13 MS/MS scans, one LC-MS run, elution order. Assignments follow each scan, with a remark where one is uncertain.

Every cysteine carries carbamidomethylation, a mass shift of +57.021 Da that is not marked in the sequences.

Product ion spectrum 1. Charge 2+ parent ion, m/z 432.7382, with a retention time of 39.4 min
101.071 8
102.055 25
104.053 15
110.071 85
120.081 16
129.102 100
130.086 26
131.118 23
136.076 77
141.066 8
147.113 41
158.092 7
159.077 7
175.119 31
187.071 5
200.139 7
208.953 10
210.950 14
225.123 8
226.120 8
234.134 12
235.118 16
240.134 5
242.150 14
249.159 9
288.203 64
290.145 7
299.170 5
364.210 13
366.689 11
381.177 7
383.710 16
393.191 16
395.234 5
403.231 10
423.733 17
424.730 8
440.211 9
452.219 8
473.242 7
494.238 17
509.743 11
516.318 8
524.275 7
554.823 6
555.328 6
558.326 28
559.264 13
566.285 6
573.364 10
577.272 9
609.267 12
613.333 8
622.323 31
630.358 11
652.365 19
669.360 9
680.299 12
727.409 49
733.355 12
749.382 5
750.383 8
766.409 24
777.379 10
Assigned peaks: 110.07 = imm H, 158.09 = y1-NH3, 175.12 = y1, 235.12 = b2, 288.20 = y2, 364.21 = y6(2+), 403.23 = y3, 423.73 = parent-H2O(2+), 440.21 = internal-PNLD, 516.32 = y4, 559.26 = b5-H2O, 577.27 = b5, 613.33 = y5-NH3, 630.36 = y5, 727.41 = y6
Peptide matches:
1. HPNLDIR	near certain
Elemental formula: C37H61N13O11 | Precursor mass error: +0.6 ppm | Backbone bonds with an ion: 6 of 6
Probable second peptide in the scan: MKNIEADTSMR (3+, m/z 432.54): 393.19 = y3, 494.24 = y4, 609.27 = y5, 680.30 = y6

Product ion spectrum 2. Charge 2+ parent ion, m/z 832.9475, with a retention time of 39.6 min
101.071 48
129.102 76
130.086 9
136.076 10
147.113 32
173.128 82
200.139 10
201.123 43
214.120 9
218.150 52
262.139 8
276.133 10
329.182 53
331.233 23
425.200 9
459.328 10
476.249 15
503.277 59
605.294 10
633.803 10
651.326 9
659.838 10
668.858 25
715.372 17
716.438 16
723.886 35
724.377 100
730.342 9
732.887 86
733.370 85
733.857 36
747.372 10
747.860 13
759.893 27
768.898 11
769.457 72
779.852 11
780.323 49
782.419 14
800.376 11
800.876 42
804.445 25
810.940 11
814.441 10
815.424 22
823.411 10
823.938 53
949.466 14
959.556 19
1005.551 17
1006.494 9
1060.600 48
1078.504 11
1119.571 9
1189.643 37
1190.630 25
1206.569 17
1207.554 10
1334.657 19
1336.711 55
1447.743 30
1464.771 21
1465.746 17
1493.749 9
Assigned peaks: 101.07 = imm Q, 129.10 = y1-H2O, 130.09 = y1-NH3, 147.11 = y1, 173.13 = a2, 200.14 = y2-H2O, 201.12 = b2, 218.15 = y2, 276.13 = internal-QF, 329.18 = b3, 331.23 = y3, 459.33 = y4, 476.25 = b4, 605.29 = b5, 668.86 = y11(2+), 715.37 = b12-H2O(2+), 723.89 = y12-H2O(2+), 724.38 = b12(2+), 732.89 = y12(2+), 759.89 = b13(2+), 782.42 = y13(2+), 823.94 = parent-H2O(2+), 949.47 = b8, 959.56 = y8, 1060.60 = y9, 1078.50 = b9, 1189.64 = y10, 1206.57 = b10, 1334.66 = b11, 1336.71 = y11, 1447.74 = b12, 1464.77 = y12
Peptide matches:
1. TVQFETKDEQKIAK	near certain
Elemental formula: C73H121N19O25 | Precursor mass error: +1.4 ppm | Backbone bonds with an ion: 12 of 13 | Species: Bacteroides intestinalis

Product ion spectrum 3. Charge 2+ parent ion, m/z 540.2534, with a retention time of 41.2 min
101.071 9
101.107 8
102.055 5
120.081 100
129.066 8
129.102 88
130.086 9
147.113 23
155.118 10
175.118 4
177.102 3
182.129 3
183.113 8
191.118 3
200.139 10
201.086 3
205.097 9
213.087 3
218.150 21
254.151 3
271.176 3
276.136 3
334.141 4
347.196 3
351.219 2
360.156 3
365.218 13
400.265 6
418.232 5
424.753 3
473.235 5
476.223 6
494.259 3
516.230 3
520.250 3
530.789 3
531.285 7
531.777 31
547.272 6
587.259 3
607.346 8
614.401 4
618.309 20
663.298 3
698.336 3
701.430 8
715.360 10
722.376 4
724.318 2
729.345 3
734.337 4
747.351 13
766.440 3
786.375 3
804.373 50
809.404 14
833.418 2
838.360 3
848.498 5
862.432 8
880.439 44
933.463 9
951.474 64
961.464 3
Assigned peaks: 101.07 = a2, 101.11 = imm K, 102.06 = imm E, 120.08 = imm F, 129.07 = b2, 129.10 = y1-H2O, 130.09 = y1-NH3, 147.11 = y1, 218.15 = y2, 276.14 = b3, 334.14 = internal-FGE, 347.20 = y3, 418.23 = y4, 476.22 = y9(2+), 547.27 = y5, 618.31 = y6, 729.35 = y7-H2O, 747.35 = y7, 804.37 = y8
Peptide matches:
1. GAFGEAEAEAK	near certain
Elemental formula: C46H70N12O18 | Precursor mass error: -0.8 ppm | Backbone bonds with an ion: 9 of 10
Probable second peptide in the scan: KAASDLEFAK (2+, m/z 540.29): 200.14 = b2, 271.18 = b3, 365.22 = y3, 473.24 = b5, 494.26 = y4, 607.35 = y5, 715.36 = b7, 722.38 = y6, 809.40 = y7, 862.43 = b8, 880.44 = y8, 933.46 = b9, 951.47 = y9

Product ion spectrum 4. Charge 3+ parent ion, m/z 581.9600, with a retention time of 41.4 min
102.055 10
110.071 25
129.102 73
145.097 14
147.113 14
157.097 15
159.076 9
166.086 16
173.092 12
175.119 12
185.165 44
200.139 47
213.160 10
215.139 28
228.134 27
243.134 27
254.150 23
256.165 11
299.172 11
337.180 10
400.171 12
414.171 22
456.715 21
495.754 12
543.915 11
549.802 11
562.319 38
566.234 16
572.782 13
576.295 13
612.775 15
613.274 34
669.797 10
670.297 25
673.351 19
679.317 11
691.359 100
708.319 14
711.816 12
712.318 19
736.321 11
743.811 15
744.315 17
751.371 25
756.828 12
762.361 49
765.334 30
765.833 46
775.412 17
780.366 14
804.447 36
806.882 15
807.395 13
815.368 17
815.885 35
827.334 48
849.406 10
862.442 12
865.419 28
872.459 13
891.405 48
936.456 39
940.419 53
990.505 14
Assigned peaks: 102.06 = imm E, 110.07 = imm H, 129.10 = y1-H2O, 147.11 = y1, 215.14 = a2, 243.13 = b2, 337.18 = y6-H2O(2+), 414.17 = b7(2+), 562.32 = y5, 673.35 = y6-H2O, 691.36 = y6, 751.37 = y13(2+), 804.45 = y7, 806.88 = y14-H2O(2+), 815.89 = y14(2+), 827.33 = b7, 940.42 = b8
Peptide matches:
1. IEGHTECLIESAKEK	near certain
Elemental formula: C73H122N20O27S | Precursor mass error: +4.2 ppm | Backbone bonds with an ion: 7 of 14 | Species: Bacteroides intestinalis

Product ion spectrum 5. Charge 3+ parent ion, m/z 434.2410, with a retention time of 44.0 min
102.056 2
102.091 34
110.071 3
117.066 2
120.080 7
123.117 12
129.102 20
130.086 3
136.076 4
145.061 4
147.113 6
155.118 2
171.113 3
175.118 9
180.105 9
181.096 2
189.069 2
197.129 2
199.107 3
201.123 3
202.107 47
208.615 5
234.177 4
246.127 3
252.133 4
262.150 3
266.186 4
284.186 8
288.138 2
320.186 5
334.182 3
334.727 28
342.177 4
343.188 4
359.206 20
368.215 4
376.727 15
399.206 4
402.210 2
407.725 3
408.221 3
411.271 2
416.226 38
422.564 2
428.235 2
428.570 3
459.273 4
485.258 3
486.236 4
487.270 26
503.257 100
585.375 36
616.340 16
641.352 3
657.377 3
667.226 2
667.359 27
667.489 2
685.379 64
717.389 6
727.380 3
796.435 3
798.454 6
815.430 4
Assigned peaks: 117.07 = internal-SG-CO, 145.06 = internal-SG, 171.11 = internal-VA, 175.12 = y1, 180.11 = y3(2+), 181.10 = internal-PT-H2O, 189.07 = internal-MG, 199.11 = internal-PT, 201.12 = internal-IS, 208.62 = y4(2+), 252.13 = y5(2+), 262.15 = y2, 288.14 = internal-MGV, 334.18 = b7-H2O(2+), 342.18 = y3-NH3, 343.19 = b7(2+), 359.21 = y3, 399.21 = b4-NH3, 407.73 = y8(2+), 428.24 = parent-H2O(3+), 428.57 = parent-NH3(3+), 459.27 = a5, 486.24 = y5-NH3, 487.27 = b5, 503.26 = y5, 616.34 = y6, 657.38 = a7, 667.36 = b7-H2O, 685.38 = b7, 717.39 = y7, 796.44 = y8-H2O, 798.45 = b8
Peptide matches:
1. KMGVAPTISGPSR	near certain
Elemental formula: C55H97N17O17S | Precursor mass error: +3.3 ppm | Backbone bonds with an ion: 8 of 12

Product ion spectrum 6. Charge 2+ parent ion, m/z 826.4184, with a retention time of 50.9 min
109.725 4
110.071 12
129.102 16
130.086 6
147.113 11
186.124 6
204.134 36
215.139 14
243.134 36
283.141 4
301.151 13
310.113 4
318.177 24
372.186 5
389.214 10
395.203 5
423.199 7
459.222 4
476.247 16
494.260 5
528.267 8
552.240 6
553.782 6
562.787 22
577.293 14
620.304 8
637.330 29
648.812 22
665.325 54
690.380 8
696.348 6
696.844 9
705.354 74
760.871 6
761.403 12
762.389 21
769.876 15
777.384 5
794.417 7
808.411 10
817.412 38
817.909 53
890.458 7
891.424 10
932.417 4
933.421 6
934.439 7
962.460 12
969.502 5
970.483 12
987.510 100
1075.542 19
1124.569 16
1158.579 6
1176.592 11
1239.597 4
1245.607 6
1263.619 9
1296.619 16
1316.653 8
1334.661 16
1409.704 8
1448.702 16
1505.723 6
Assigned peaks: 110.07 = imm H, 129.10 = y1-H2O, 130.09 = y1-NH3, 147.11 = y1, 186.12 = y2-H2O, 204.13 = y2, 215.14 = a2, 243.13 = b2, 301.15 = y3-NH3, 310.11 = internal-GDH, 318.18 = y3, 372.19 = y4-NH3, 389.21 = y4, 423.20 = internal-IGDH, 459.22 = y5-NH3, 476.25 = y5, 494.26 = y10(2+), 528.27 = b5, 553.78 = y11-H2O(2+), 562.79 = y11(2+), 577.29 = y6, 620.30 = y12(2+), 637.33 = a6, 648.81 = y13(2+), 665.33 = b6, 690.38 = y7, 696.35 = y14-H2O(2+), 696.84 = y14-NH3(2+), 705.35 = y14(2+), 760.87 = y15-H2O(2+), 769.88 = y15(2+), 817.41 = parent-H2O(2+), 817.91 = parent-NH3(2+), 890.46 = y9, 891.42 = b8, 962.46 = b9, 969.50 = y10-H2O, 970.48 = y10-NH3, 987.51 = y10, 1075.54 = b10, 1124.57 = y11, 1158.58 = b11-H2O, 1176.59 = b11, 1239.60 = y12, 1245.61 = b12-H2O, 1263.62 = b12, 1296.62 = y13, 1316.65 = b13-H2O, 1334.66 = b13, 1409.70 = y14, 1448.70 = b14, 1505.72 = b15
Peptide matches:
1. IEIGDHPEALTSANGK	near certain
Elemental formula: C70H114N20O26 | Precursor mass error: +0.6 ppm | Backbone bonds with an ion: 15 of 15

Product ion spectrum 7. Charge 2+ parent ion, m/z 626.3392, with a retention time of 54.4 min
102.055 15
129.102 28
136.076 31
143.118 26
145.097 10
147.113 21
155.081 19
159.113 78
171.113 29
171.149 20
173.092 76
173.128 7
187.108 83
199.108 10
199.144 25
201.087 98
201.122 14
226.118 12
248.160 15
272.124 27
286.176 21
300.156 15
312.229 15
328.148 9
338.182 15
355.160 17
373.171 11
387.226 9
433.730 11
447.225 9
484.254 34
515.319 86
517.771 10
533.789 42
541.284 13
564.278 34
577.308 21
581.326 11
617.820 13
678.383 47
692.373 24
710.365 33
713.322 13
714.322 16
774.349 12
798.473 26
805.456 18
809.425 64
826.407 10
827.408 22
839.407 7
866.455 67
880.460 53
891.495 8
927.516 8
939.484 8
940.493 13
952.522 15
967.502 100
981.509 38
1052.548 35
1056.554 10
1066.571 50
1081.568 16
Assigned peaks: 102.06 = imm E, 136.08 = imm Y, 143.12 = a2, 171.11 = b2, 300.16 = b3, 338.18 = y2, 447.23 = b4, 541.28 = y8(2+), 564.28 = y4, 692.37 = y5, 805.46 = y6, 952.52 = y7, 1081.57 = y8
Peptide matches:
1. AVEFLKPEYR	very likely
Elemental formula: C59H90N14O16 | Precursor mass error: -1.7 ppm | Backbone bonds with an ion: 6 of 9
Probable second peptide in the scan: AEATAMYPGITK (2+, m/z 626.82): 147.11 = y1, 201.09 = b2, 248.16 = y2, 272.12 = b3, 373.17 = b4, 515.32 = y5, 678.38 = y6, 809.43 = y7, 880.46 = y8, 981.51 = y9, 1052.55 = y10

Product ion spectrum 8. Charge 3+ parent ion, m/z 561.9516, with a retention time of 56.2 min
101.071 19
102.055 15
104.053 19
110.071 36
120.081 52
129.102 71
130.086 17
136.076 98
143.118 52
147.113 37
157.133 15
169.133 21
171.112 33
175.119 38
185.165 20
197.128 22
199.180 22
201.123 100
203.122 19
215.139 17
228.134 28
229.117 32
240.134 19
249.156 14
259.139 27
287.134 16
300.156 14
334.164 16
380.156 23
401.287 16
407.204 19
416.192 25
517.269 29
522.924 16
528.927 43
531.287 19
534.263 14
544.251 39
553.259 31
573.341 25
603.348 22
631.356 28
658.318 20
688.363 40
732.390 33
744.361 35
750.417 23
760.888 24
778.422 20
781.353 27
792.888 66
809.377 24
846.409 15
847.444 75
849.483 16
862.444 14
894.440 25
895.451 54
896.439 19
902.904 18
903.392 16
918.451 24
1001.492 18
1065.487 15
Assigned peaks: 102.06 = imm E, 104.05 = imm M, 110.07 = imm H, 169.13 = a2, 175.12 = y1, 197.13 = b2, 401.29 = y3, 407.20 = internal-PTAH, 528.93 = y14(3+), 573.34 = y5, 658.32 = y11(2+), 688.36 = y6, 744.36 = y13(2+), 760.89 = y14-CH4SO(2+), 792.89 = y14(2+), 918.45 = y8, 1001.49 = y9-CH4SO, 1065.49 = y9
Peptide matches:
1. VPTAHIM[+15.9949]TEDGDLIR	near certain
Elemental formula: C71H118N20O25S | Precursor mass error: +1.9 ppm | Backbone bonds with an ion: 9 of 14 | Species: Bacteroides intestinalis

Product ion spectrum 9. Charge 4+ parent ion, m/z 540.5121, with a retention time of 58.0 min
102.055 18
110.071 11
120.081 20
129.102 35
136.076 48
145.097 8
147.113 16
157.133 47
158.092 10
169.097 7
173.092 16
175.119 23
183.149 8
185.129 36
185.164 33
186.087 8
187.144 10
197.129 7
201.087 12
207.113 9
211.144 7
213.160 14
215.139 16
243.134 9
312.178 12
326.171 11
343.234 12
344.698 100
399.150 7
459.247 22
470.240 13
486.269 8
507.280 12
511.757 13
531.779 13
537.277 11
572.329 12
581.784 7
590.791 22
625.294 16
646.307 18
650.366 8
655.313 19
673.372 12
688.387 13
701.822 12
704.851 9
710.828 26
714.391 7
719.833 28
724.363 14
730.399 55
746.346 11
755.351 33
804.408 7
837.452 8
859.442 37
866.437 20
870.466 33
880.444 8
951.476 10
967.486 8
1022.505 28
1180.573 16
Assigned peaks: 102.06 = imm E, 110.07 = imm H, 136.08 = imm Y, 158.09 = a2, 175.12 = y1, 186.09 = b2, 344.70 = y5(2+), 507.28 = y8(2+), 688.39 = y5
Peptide matches:
1. NAM[+15.9949]GLHDVYEPLDPPYRR	toss-up

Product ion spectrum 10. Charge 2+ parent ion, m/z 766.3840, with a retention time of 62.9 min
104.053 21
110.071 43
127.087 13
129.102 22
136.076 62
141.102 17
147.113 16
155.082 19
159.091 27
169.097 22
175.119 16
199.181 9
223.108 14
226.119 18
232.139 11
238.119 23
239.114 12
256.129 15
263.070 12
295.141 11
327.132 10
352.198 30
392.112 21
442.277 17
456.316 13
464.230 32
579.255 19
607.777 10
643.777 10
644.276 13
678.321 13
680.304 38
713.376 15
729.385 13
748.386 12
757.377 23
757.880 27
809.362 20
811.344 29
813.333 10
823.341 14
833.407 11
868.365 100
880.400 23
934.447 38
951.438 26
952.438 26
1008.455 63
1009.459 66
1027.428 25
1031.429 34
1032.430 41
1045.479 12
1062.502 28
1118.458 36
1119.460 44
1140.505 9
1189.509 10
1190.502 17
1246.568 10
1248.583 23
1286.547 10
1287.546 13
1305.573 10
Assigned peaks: 129.10 = y1-H2O, 147.11 = y1, 159.09 = imm W, 757.38 = parent-H2O(2+), 757.88 = parent-NH3(2+), 833.41 = y8, 934.45 = y9, 1045.48 = y10-NH3, 1062.50 = y10, 1248.58 = y11
Peptide matches:
1. IGIWQTNEATEAAK	very likely
Elemental formula: C67H106N18O23 | Precursor mass error: -9.4 ppm | Backbone bonds with an ion: 5 of 13
Probable second peptide in the scan: TLHPDNMAAGPASYGMTDTMGR (3+, m/z 765.34): 175.12 = y1, 232.14 = y2, 352.20 = b3, 464.23 = y4, 579.26 = y5, 678.32 = b6, 680.30 = y6, 809.36 = b7, 811.34 = y7, 868.37 = y8, 880.40 = b8, 951.44 = b9, 1008.46 = b10, 1031.43 = y9, 1118.46 = y10, 1286.55 = y12

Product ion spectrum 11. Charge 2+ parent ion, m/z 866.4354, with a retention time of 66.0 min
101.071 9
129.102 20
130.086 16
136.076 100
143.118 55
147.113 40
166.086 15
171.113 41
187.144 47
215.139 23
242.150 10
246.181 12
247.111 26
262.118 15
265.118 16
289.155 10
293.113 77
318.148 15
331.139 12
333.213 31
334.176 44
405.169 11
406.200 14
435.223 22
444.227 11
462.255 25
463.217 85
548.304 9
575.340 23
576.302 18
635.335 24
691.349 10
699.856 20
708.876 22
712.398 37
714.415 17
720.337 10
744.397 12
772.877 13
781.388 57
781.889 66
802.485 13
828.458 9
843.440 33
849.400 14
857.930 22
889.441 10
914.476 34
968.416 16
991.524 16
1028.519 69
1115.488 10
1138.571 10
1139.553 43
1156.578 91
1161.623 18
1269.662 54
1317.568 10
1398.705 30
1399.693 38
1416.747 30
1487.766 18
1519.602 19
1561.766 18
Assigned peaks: 101.07 = imm Q, 129.10 = y1-H2O, 130.09 = y1-NH3, 136.08 = imm Y, 143.12 = a2, 147.11 = y1, 171.11 = b2, 242.15 = internal-IQ, 246.18 = y2, 265.12 = internal-YE-CO, 293.11 = internal-YE, 333.21 = y3, 334.18 = b3, 406.20 = internal-YEI, 435.22 = a4, 462.26 = y4, 463.22 = b4, 548.30 = a5, 575.34 = y5, 576.30 = b5, 635.34 = y11(2+), 691.35 = y12-NH3(2+), 699.86 = y12(2+), 712.40 = y6, 772.88 = y13-NH3(2+), 781.39 = y13(2+), 781.89 = y13(2+) iso1, 843.44 = y7, 857.93 = parent-NH3(2+), 889.44 = b8, 914.48 = y8, 1028.52 = y9, 1138.57 = y10-H2O, 1139.55 = y10-NH3, 1156.58 = y10, 1269.66 = y11, 1398.71 = y12, 1561.77 = y13
Peptide matches:
1. AVYEIQNAMHLESVK	very likely
Elemental formula: C76H122N20O24S | Precursor mass error: -5.7 ppm | Backbone bonds with an ion: 13 of 14

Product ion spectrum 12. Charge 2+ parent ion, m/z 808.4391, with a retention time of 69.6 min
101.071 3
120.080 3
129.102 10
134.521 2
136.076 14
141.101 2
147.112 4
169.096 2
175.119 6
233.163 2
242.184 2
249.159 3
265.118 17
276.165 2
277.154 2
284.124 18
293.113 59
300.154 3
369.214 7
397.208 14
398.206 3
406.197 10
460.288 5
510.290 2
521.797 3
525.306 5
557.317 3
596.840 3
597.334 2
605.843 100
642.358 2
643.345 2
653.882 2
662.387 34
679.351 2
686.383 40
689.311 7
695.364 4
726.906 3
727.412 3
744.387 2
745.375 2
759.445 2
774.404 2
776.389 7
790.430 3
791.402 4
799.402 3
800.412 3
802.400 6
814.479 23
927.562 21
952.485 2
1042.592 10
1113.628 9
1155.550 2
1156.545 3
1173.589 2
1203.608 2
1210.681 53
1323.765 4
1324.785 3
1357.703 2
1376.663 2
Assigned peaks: 136.08 = imm Y, 141.10 = internal-PA-CO, 169.10 = internal-PA, 175.12 = y1, 242.18 = internal-IK, 265.12 = a2, 276.17 = y2, 284.12 = internal-PAD, 293.11 = b2, 300.15 = internal-ADI, 397.21 = internal-LPAD, 406.20 = b3, 460.29 = y4, 521.80 = y9(2+), 525.31 = internal-PADIK, 557.32 = y10(2+), 596.84 = y11-H2O(2+), 597.33 = y11-NH3(2+), 605.84 = y11(2+), 662.39 = y12(2+), 686.38 = y6, 689.31 = b6, 726.91 = y13(2+), 727.41 = y13(2+) iso1, 774.40 = a7, 802.40 = b7, 814.48 = y7, 927.56 = y8, 1042.59 = y9, 1113.63 = y10, 1210.68 = y11, 1323.77 = y12
Peptide matches:
1. YELPADIKPEALTR	near certain
Elemental formula: C73H118N18O23 | Precursor mass error: +1.2 ppm | Backbone bonds with an ion: 11 of 13

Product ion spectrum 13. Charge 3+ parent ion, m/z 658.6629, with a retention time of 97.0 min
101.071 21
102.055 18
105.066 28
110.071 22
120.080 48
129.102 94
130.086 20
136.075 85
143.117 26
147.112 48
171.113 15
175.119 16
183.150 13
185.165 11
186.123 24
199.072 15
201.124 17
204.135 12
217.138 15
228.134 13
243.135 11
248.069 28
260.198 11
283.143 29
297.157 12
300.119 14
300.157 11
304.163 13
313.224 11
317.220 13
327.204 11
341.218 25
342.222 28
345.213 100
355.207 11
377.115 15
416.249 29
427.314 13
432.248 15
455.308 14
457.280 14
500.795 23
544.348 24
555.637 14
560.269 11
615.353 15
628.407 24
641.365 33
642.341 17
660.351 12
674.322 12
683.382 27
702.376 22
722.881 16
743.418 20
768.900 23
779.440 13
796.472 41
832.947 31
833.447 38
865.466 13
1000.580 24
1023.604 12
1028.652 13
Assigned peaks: 101.07 = imm Q, 102.06 = imm E, 110.07 = imm H, 120.08 = imm F, 129.10 = y1-H2O, 130.09 = y1-NH3, 147.11 = y1, 201.12 = y2-NH3, 248.07 = b2, 300.16 = internal-LEG, 341.22 = internal-NIL, 355.21 = y3, 377.12 = b3, 683.38 = y6, 779.44 = y7-NH3, 796.47 = y7, 1023.60 = y9
Peptide matches:
1. SCELEGFQNILSQLHAK	very likely
Elemental formula: C85H136N24O28S | Precursor mass error: -0.4 ppm | Backbone bonds with an ion: 7 of 16

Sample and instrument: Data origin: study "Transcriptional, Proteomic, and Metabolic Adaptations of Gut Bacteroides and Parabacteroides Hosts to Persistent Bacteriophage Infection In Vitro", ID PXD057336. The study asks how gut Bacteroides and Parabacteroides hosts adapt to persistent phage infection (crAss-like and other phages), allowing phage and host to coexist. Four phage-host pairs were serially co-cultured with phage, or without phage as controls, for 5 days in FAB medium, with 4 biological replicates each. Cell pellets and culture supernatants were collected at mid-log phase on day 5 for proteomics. Protease: trypsin. Precursors were fragmented using HCD; instrument: Orbitrap Exploris 480.